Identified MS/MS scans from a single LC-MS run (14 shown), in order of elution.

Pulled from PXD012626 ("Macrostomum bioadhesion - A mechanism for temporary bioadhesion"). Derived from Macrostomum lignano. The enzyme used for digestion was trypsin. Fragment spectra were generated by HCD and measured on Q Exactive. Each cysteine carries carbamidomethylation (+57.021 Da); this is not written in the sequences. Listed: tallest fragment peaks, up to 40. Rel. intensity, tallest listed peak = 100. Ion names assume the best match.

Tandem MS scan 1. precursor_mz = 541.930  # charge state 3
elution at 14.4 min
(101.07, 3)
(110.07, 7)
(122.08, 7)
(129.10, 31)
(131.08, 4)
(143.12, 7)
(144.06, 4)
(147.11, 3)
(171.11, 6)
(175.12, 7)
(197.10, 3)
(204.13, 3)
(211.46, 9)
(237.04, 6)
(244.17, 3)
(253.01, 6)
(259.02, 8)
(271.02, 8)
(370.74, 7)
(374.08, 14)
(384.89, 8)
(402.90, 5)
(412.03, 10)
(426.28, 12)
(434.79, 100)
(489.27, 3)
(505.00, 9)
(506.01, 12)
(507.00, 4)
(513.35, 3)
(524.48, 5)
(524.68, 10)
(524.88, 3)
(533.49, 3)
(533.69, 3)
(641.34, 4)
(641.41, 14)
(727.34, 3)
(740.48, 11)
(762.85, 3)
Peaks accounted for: 110.07 = Imm-H, 129.10 = y(1)-H2O+, 143.12 = a(2)+, 147.11 = y(1)+, 171.11 = b(2)+, 204.13 = y(2)+, 727.34 = y(15)++, 762.85 = y(16)++
Peptide candidates:
1. VASEEGASHVSHGATGK (prob. 0.90)
Formula: C66H106N22O26
Backbone bonds with an ion: 4 of 16
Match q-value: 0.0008

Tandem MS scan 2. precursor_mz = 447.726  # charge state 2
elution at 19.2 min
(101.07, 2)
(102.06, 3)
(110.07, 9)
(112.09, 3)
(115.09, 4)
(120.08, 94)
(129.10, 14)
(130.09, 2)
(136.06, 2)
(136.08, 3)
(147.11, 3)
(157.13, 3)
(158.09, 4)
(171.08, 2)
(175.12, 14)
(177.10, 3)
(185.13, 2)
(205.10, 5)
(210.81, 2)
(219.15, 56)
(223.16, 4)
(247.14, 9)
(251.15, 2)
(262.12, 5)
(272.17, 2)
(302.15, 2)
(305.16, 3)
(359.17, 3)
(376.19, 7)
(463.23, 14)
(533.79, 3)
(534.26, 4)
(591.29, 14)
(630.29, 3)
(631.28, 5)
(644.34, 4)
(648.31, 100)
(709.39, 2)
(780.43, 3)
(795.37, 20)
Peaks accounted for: 112.09 = Imm-R-NH3, 120.08 = Imm-F, 158.09 = y(1)-NH3+, 175.12 = y(1)+, 177.10 = int. FG-CO, 205.10 = int. FG, 219.15 = a(2)+, 247.14 = b(2)+, 262.12 = int. FGG, 302.15 = y(3)-NH3+, 359.17 = y(4)-NH3+, 376.19 = y(4)+, 463.23 = y(5)+, 534.26 = y(6)+, 591.29 = y(7)+, 630.29 = y(8)-H2O+, 631.28 = y(8)-NH3+, 648.31 = y(8)+, 795.37 = y(9)+
Peptide candidates:
1. VFGGASGGSR (prob. 0.99)
Formula: C37H59N13O13
Backbone bonds with an ion: 7 of 9
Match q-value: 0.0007

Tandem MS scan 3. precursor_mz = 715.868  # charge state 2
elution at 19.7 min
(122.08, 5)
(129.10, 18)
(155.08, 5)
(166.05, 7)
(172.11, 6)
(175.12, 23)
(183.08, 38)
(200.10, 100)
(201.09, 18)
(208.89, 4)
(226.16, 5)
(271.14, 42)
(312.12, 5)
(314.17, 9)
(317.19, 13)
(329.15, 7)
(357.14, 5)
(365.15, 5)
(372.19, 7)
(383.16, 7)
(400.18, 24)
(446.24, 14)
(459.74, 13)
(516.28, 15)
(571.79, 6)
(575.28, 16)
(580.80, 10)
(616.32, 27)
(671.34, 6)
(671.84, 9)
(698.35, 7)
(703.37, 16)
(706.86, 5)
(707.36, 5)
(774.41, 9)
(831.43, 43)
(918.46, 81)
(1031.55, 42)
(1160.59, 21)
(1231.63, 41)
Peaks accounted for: 172.11 = a(2)+, 175.12 = y(1)+, 183.08 = b(2)-NH3+, 200.10 = b(2)+, 201.09 = int. AE, 271.14 = b(3)+, 314.17 = int. AEL, 317.19 = y(3)+, 329.15 = int. QAE, 372.19 = a(4)+, 383.16 = b(4)-NH3+, 400.18 = b(4)+, 446.24 = y(4)+, 459.74 = y(9)++, 516.28 = y(10)++, 571.79 = y(11)-H2O++, 575.28 = y(5)+, 580.80 = y(11)++, 616.32 = y(12)++, 671.34 = y(13)-H2O++, 671.84 = y(13)-NH3++, 703.37 = y(6)+, 706.86 = precursor-H2O++, 707.36 = precursor-H2O++ 13C, 774.41 = y(7)+, 831.43 = y(8)+, 918.46 = y(9)+, 1031.55 = y(10)+, 1160.59 = y(11)+, 1231.63 = y(12)+
Peptide candidates:
1. AQAELSGAKEEAAR (prob. 0.99)
Formula: C58H99N19O23
Backbone bonds with an ion: 11 of 13
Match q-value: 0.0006

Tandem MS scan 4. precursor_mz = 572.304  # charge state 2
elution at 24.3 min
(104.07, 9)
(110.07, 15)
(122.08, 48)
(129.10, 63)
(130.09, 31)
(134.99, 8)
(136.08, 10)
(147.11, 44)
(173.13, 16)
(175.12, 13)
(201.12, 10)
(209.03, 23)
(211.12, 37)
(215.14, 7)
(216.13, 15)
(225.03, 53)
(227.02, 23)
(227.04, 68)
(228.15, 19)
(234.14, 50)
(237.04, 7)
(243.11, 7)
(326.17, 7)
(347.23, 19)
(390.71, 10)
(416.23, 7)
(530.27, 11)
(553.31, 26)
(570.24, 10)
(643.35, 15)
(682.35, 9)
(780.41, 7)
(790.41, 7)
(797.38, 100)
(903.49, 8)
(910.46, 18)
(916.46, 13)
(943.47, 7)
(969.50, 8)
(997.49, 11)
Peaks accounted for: 129.10 = y(1)-H2O+, 130.09 = y(1)-NH3+, 147.11 = y(1)+, 211.12 = b(2)-NH3+, 216.13 = y(2)-H2O+, 228.15 = b(2)+, 234.14 = y(2)+, 326.17 = int. PLD, 347.23 = y(3)+, 553.31 = b(5)+, 570.24 = int. PLDED, 682.35 = b(6)+, 797.38 = b(7)+, 910.46 = b(8)+, 916.46 = y(8)+, 969.50 = a(9)+, 997.49 = b(9)+
Peptide candidates:
1. ARPLDEDLSK (prob. 0.99)
Formula: C48H82N14O18
Backbone bonds with an ion: 6 of 9
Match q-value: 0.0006
Probable second peptide in the scan: TVYHLNPSGR/2 at m/z 572.30, with 175.12 = y(1)+, 201.12 = b(2)+, 416.23 = y(4)+, 530.27 = y(5)+, 643.35 = y(6)+, 780.41 = y(7)+, 943.47 = y(8)+

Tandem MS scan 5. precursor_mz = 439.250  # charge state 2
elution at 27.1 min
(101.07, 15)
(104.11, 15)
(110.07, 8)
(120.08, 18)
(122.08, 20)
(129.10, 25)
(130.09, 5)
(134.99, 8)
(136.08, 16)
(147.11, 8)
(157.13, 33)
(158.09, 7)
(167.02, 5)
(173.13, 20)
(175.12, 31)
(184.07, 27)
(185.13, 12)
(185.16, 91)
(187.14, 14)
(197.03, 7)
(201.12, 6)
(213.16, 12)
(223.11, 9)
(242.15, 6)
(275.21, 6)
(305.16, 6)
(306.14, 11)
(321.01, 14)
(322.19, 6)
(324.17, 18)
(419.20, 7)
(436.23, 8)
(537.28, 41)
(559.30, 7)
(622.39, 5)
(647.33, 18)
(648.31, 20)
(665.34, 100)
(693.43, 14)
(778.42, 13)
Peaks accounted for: 101.07 = Imm-Q, 120.08 = Imm-F, 158.09 = y(1)-NH3+, 175.12 = y(1)+, 185.16 = a(2)+, 213.16 = b(2)+, 242.15 = int. IQ, 305.16 = y(2)-NH3+, 322.19 = y(2)+, 324.17 = y(5)-H2O++, 419.20 = y(3)-NH3+, 436.23 = y(3)+, 537.28 = y(4)+, 647.33 = y(5)-H2O+, 648.31 = y(5)-NH3+, 665.34 = y(5)+, 778.42 = y(6)+
Peptide candidates:
1. VIQTNFR (prob. 0.99)
Formula: C39H64N12O11
Backbone bonds with an ion: 6 of 6
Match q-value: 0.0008

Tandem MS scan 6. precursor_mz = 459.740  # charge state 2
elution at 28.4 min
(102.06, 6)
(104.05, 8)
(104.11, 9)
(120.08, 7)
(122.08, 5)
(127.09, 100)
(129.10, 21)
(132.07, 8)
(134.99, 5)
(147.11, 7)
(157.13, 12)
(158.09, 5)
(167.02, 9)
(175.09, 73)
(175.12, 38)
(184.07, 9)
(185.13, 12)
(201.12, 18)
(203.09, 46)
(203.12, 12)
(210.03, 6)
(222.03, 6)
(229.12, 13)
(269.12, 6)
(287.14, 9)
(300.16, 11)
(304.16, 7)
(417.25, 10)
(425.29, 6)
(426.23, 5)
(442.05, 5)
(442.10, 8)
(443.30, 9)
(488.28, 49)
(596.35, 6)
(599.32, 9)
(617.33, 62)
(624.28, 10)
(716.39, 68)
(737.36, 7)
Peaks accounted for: 102.06 = Imm-E, 104.05 = Imm-M, 157.13 = int. AI-CO, 158.09 = y(1)-NH3+, 175.09 = a(2)+, 175.12 = y(1)+, 185.13 = int. AI, 201.12 = int. VE-CO, 203.09 = b(2)+, 229.12 = int. VE, 287.14 = y(2)-NH3+, 300.16 = int. VEA, 304.16 = y(2)+, 417.25 = y(3)+, 488.28 = y(4)+, 599.32 = y(5)-H2O+, 617.33 = y(5)+, 716.39 = y(6)+
Peptide candidates:
1. AMVEAIER (prob. 0.99)
Formula: C38H67N11O13S
Backbone bonds with an ion: 6 of 7
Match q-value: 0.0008

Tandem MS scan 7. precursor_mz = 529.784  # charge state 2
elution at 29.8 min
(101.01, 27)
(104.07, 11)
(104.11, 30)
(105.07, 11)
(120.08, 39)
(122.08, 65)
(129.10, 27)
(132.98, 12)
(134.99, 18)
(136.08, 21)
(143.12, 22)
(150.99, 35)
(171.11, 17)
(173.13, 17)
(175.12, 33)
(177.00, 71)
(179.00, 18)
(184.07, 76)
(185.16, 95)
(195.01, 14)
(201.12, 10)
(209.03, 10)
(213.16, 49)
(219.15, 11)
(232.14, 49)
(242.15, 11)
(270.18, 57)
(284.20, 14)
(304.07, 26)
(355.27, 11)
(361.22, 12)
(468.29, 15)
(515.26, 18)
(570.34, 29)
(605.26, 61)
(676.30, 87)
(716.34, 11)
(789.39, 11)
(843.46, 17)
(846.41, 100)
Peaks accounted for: 143.12 = int. LG-CO, 171.11 = int. LG, 175.12 = y(1)+, 185.16 = a(2)+, 213.16 = b(2)+, 232.14 = y(2)+, 242.15 = int. GLA, 270.18 = b(3)+, 284.20 = int. LGL, 605.26 = y(6)+, 676.30 = y(7)+, 789.39 = y(8)+, 846.41 = y(9)+
Peptide candidates:
1. VLGLAGSNDGR (prob. 0.99)
Formula: C43H75N15O16
Backbone bonds with an ion: 6 of 10
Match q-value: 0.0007

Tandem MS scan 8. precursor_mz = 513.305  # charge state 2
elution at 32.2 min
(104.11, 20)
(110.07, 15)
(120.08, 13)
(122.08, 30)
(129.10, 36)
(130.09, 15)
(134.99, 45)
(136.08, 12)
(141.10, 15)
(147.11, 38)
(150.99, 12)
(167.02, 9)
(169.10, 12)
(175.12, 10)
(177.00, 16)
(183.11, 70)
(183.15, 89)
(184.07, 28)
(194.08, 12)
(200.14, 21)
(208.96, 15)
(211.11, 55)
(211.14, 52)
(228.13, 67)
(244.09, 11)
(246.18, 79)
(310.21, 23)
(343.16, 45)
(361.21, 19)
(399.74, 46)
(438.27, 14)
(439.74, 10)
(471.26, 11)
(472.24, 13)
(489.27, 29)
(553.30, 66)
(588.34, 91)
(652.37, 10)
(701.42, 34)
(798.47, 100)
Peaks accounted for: 129.10 = y(1)-H2O+, 130.09 = y(1)-NH3+, 147.11 = y(1)+, 183.15 = int. PI-CO, 200.14 = a(2)+, 211.11 = b(2)-NH3+, 211.14 = int. PI, 228.13 = b(2)+, 244.09 = int. QD, 246.18 = y(2)+, 310.21 = int. PIV, 343.16 = int. VQD, 361.21 = y(3)+, 399.74 = y(7)++, 438.27 = b(4)+, 471.26 = y(4)-H2O+, 472.24 = y(4)-NH3+, 489.27 = y(4)+, 553.30 = int. PIVQD, 588.34 = y(5)+, 652.37 = int. PIVQDV, 701.42 = y(6)+, 798.47 = y(7)+
Peptide candidates:
1. LNPIVQDVK (prob. 0.99)
Formula: C46H80N12O14
Backbone bonds with an ion: 7 of 8
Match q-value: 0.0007

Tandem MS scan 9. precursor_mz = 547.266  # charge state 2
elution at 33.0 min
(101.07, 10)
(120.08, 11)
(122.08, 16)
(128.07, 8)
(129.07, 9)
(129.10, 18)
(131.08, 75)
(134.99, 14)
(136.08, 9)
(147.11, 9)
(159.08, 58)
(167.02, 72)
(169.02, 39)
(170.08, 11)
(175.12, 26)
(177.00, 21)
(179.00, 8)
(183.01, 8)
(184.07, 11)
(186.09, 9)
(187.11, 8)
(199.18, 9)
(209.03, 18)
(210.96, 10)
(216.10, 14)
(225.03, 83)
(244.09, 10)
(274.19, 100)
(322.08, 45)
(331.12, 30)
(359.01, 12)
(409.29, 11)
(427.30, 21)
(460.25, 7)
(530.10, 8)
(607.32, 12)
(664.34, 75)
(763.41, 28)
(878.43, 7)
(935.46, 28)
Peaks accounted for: 101.07 = int. AG-CO, 120.08 = Imm-F, 129.07 = int. AG, 131.08 = a(2)+, 159.08 = b(2)+, 175.12 = y(1)+, 216.10 = b(3)+, 244.09 = int. AGD, 274.19 = y(2)+, 331.12 = b(4)+, 460.25 = y(4)+, 607.32 = y(5)+, 664.34 = y(6)+, 763.41 = y(7)+, 878.43 = y(8)+, 935.46 = y(9)+
Peptide candidates:
1. SAGDVGFADVR (prob. 0.99)
Formula: C46H72N14O17
Backbone bonds with an ion: 8 of 10
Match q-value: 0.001

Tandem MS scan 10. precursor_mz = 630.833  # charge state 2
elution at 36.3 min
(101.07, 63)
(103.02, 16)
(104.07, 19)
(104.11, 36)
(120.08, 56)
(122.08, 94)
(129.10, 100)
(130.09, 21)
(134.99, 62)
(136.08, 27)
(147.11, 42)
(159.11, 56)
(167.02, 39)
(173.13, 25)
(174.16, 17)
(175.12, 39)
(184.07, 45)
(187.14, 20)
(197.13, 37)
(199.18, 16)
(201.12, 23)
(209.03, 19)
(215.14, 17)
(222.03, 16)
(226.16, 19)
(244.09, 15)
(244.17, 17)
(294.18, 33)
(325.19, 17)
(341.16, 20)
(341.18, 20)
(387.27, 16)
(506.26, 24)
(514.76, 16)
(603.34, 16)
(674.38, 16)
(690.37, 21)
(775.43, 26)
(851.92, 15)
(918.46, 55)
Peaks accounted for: 101.07 = Imm-Q, 129.10 = y(1)-H2O+, 130.09 = y(1)-NH3+, 147.11 = y(1)+, 187.14 = a(2)+, 197.13 = b(2)-H2O+, 215.14 = b(2)+, 325.19 = b(3)-H2O+, 514.76 = y(9)-H2O++, 690.37 = y(6)+, 918.46 = y(8)+
Peptide candidates:
1. LTQPMSLDEVK (prob. 0.90)
Formula: C54H93N13O19S
Backbone bonds with an ion: 4 of 10
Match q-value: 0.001
Probable second peptide in the scan: QDLQTATDVLR/2 at m/z 630.33, with 175.12 = y(1)+, 244.09 = b(2)+, 387.27 = y(3)+, 603.34 = y(5)+, 674.38 = y(6)+, 775.43 = y(7)+

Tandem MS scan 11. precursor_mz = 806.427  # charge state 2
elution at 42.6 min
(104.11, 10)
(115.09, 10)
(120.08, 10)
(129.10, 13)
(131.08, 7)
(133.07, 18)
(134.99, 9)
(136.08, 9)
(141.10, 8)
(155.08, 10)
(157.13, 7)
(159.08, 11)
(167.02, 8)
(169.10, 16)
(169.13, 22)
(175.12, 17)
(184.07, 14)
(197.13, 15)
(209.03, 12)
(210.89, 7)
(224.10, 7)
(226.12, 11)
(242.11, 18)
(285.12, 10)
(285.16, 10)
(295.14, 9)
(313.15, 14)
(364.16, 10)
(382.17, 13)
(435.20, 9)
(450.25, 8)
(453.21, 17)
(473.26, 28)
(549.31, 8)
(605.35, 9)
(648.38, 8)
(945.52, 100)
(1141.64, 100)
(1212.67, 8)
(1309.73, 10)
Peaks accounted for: 120.08 = Imm-F, 131.08 = a(2)+, 141.10 = int. PA-CO, 155.08 = int. GP, 159.08 = b(2)+, 169.10 = int. PA, 169.13 = int. PV-CO, 175.12 = y(1)+, 197.13 = int. PV, 224.10 = int. SGP-H2O, 226.12 = int. GPA, 242.11 = int. SGP, 285.12 = b(4)-H2O+, 313.15 = int. ASGP, 382.17 = b(5)-H2O+, 450.25 = y(3)+, 453.21 = b(6)-H2O+, 473.26 = y(8)++, 549.31 = y(4)+, 648.38 = y(5)+, 945.52 = y(8)+, 1141.64 = y(10)+, 1212.67 = y(11)+, 1309.73 = y(12)+
Peptide candidates:
1. SASGPAPVPAEVVFQR (prob. 0.99)
Formula: C72H114N20O22
Backbone bonds with an ion: 9 of 15
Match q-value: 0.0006

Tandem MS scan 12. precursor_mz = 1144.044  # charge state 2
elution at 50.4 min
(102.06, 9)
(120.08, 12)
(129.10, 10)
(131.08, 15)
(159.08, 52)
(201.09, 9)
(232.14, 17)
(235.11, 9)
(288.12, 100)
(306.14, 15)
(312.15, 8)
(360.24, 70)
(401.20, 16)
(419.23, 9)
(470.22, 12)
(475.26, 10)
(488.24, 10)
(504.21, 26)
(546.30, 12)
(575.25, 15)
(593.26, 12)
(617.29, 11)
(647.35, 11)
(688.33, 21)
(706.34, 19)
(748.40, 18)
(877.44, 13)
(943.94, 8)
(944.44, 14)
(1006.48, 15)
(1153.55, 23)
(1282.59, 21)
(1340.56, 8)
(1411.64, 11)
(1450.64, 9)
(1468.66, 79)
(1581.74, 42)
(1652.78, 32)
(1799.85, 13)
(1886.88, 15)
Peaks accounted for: 102.06 = Imm-E, 120.08 = Imm-F, 129.10 = y(1)-H2O+, 131.08 = a(2)+, 159.08 = b(2)+, 201.09 = int. AE, 235.11 = int. SF, 288.12 = b(3)+, 306.14 = int. SFA, 360.24 = y(3)+, 401.20 = b(4)+, 419.23 = int. ISFA, 470.22 = b(5)-H2O+, 475.26 = y(4)+, 488.24 = b(5)+, 546.30 = y(5)+, 617.29 = b(6)-H2O+, 647.35 = y(6)+, 688.33 = b(7)-H2O+, 706.34 = b(7)+, 748.40 = y(7)+, 877.44 = y(8)+, 943.94 = y(17)++, 944.44 = y(17)++ 13C, 1006.48 = y(9)+, 1153.55 = y(10)+, 1282.59 = y(11)+, 1411.64 = y(12)+, 1450.64 = y(13)-H2O+, 1468.66 = y(13)+, 1581.74 = y(14)+, 1652.78 = y(15)+, 1799.85 = y(16)+, 1886.88 = y(17)+
Peptide candidates:
1. SAEISFALGEEFEETTADGRK (prob. 0.99)
Formula: C98H151N25O38
Backbone bonds with an ion: 17 of 20
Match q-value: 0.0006

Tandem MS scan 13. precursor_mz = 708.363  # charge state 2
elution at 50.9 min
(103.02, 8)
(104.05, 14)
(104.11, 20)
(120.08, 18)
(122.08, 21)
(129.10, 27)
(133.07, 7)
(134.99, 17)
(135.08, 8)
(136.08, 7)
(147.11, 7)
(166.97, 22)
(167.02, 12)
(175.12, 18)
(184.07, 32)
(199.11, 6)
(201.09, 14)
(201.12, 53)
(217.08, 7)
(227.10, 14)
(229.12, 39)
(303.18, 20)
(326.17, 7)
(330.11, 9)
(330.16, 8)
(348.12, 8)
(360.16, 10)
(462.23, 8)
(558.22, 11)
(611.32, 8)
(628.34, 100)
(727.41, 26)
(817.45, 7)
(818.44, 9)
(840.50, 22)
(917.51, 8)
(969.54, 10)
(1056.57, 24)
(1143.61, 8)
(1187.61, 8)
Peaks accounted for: 104.05 = Imm-M, 175.12 = y(1)+, 201.12 = a(2)+, 217.08 = int. SE, 229.12 = b(2)+, 303.18 = y(2)+, 326.17 = int. PVE, 330.11 = int. MSE-H2O, 330.16 = int. SEL, 348.12 = int. MSE, 360.16 = b(3)+, 558.22 = b(5)-H2O+, 611.32 = y(5)-NH3+, 628.34 = y(5)+, 727.41 = y(6)+, 840.50 = y(7)+, 969.54 = y(8)+, 1056.57 = y(9)+, 1187.61 = y(10)+
Peptide candidates:
1. DIMSELVPVEQR (prob. 0.99)
Formula: C60H102N16O21S
Backbone bonds with an ion: 8 of 11
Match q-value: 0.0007

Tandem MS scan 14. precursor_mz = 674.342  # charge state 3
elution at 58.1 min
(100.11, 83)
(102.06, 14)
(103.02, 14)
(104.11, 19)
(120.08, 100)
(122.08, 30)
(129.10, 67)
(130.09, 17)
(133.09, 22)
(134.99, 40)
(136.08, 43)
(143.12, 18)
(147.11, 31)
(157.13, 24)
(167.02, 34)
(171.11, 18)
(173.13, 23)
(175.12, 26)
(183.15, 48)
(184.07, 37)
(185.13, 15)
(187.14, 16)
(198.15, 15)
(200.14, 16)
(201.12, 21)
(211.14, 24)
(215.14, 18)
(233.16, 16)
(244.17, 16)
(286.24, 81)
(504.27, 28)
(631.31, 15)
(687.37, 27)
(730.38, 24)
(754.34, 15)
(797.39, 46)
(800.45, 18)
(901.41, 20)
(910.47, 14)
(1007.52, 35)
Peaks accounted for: 102.06 = Imm-E, 120.08 = Imm-F, 129.10 = y(1)-H2O+, 130.09 = y(1)-NH3+, 136.08 = Imm-Y, 147.11 = y(1)+, 504.27 = y(8)++, 631.31 = int. PIYQE, 730.38 = int. PIYQEV, 754.34 = b(6)+, 797.39 = y(6)+, 901.41 = b(7)+, 910.47 = y(7)+, 1007.52 = y(8)+
Peptide candidates:
1. GYKFEEFLPIYQEVMK (prob. 0.90)
Formula: C97H141N19O26S
Backbone bonds with an ion: 6 of 15
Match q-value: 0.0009